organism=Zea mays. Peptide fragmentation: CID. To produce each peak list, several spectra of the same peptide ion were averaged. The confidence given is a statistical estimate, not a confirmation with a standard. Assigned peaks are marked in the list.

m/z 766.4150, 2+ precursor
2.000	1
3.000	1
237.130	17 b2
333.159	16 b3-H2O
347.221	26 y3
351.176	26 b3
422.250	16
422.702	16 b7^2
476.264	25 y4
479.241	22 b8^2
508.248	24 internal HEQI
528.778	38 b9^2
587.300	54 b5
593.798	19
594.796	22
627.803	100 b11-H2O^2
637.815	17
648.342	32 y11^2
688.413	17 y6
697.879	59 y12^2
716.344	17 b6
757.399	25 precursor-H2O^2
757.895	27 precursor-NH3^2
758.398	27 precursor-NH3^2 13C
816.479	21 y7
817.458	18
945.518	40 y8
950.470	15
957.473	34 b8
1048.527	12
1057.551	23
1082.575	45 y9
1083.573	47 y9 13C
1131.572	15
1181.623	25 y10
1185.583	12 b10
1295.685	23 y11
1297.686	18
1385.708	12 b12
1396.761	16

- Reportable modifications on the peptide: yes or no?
  Nope.

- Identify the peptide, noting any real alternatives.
    HVNVHEQIVESLK: 99%

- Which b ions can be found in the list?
  b2, b3, b5, b6, b7, b8, b9, b10 and b12.